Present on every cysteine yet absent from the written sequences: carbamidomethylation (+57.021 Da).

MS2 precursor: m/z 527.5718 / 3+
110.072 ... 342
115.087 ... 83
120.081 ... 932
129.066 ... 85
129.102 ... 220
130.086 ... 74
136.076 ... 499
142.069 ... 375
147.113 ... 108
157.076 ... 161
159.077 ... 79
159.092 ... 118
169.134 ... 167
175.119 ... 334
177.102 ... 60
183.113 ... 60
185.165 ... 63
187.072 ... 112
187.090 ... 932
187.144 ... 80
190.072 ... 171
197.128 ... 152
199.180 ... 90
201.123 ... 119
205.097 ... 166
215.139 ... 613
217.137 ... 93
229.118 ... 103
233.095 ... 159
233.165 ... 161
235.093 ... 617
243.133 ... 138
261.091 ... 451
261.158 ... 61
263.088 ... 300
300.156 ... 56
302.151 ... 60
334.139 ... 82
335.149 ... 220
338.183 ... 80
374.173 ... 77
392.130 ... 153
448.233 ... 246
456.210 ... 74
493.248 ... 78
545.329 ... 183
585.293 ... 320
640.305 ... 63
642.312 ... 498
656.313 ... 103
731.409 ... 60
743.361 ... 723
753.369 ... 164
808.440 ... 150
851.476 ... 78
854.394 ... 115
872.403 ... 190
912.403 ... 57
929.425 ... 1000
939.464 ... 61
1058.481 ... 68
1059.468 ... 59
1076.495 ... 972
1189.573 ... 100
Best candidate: MMEIFGETGHLCR
Match confidence: very high, 99%
PTMs: only the fixed ones; Elemental formula: C66H105N19O20S3; Error: -0.6 ppm; Organism: Spodoptera frugiperda; Residues whose order the peaks leave open: none
Peaks accounted for:
110.072 ... 342 "Imm-H"
115.087 ... 83 "?"
120.081 ... 932 "Imm-F"
129.066 ... 85 "?"
129.102 ... 220 "?"
130.086 ... 74 "?"
136.076 ... 499 "?"
142.069 ... 375 "?"
147.113 ... 108 "?"
157.076 ... 161 "?"
159.077 ... 79 "TG internal"
159.092 ... 118 "?"
169.134 ... 167 "?"
175.119 ... 334 "y1"
177.102 ... 60 "FG-CO internal"
183.113 ... 60 "?"
185.165 ... 63 "?"
187.072 ... 112 "GE internal"
187.090 ... 932 "?"
187.144 ... 80 "?"
190.072 ... 171 "?"
197.128 ... 152 "?"
199.180 ... 90 "?"
201.123 ... 119 "?"
205.097 ... 166 "FG internal"
215.139 ... 613 "EI-CO internal"
217.137 ... 93 "?"
229.118 ... 103 "?"
233.095 ... 159 "ME-CO internal"
233.165 ... 161 "IF-CO internal"
235.093 ... 617 "a2"
243.133 ... 138 "EI internal"
261.091 ... 451 "ME internal"
261.158 ... 61 "IF internal"
263.088 ... 300 "b2"
300.156 ... 56 "?"
302.151 ... 60 "?"
334.139 ... 82 "FGE internal"
335.149 ... 220 "y2"
338.183 ... 80 "?"
374.173 ... 77 "MEI internal"
392.130 ... 153 "b3"
448.233 ... 246 "y3"
456.210 ... 74 "y8-H2O^2"
493.248 ... 78 "?"
545.329 ... 183 "?"
585.293 ... 320 "y4"
640.305 ... 63 "?"
642.312 ... 498 "y5"
656.313 ... 103 "?"
731.409 ... 60 "?"
743.361 ... 723 "y6"
753.369 ... 164 "?"
808.440 ... 150 "?"
851.476 ... 78 "?"
854.394 ... 115 "y7-H2O"
872.403 ... 190 "y7"
912.403 ... 57 "y8-NH3"
929.425 ... 1000 "y8"
939.464 ... 61 "?"
1058.481 ... 68 "y9-H2O"
1059.468 ... 59 "y9-NH3"
1076.495 ... 972 "y9"
1189.573 ... 100 "y10"

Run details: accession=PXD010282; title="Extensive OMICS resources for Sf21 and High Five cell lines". The study's record names Spodoptera frugiperda and Trichoplusia ni. Digestion protease: trypsin. The software merged each recognised isotope cluster into one peak at charge 1.